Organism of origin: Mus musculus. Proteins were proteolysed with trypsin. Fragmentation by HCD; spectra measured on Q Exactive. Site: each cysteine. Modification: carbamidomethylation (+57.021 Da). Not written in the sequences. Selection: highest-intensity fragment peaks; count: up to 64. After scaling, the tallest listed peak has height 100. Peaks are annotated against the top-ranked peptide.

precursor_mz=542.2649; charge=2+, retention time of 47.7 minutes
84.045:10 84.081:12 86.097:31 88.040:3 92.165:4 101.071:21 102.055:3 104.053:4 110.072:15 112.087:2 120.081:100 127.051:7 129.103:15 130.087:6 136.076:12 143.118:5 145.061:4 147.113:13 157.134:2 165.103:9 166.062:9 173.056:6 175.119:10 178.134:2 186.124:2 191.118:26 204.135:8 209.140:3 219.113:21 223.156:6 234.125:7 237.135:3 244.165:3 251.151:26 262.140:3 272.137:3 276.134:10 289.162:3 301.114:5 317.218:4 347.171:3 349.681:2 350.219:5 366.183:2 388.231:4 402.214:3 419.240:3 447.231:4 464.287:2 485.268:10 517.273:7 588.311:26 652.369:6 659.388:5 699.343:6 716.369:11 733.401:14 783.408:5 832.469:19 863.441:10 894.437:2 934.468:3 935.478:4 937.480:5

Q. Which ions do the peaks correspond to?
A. {"147.113": "y1 +K", "204.135": "y2 +G", "317.218": "y3 +L", "464.287": "y4 +F", "652.369": "y6 +ST", "783.408": "y7 +M", "173.056": "b2 +GD", "301.114": "b3 +Q", "129.103": "y1-H2O", "130.087": "y1-NH3", "186.124": "y2-H2O", "894.437": "y8-NH3", "447.231": "y8-H2O^2", "145.061": "a2", "84.045": "Q-NH3 immonium", "84.081": "K-NH3 immonium", "86.097": "L/I immonium", "88.040": "D immonium", "101.071": "Q immonium", "104.053": "M immonium", "120.081": "F immonium"}

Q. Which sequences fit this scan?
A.
  GDQMSTFLGK	99%
Looks chimeric with: FAFQAEVNR (2+, m/z 541.28): y1 175.119, b2 219.113, y2 289.162, b3 366.183, y3 388.231, y4 517.273, y5 588.311, y6 716.369, y7 863.441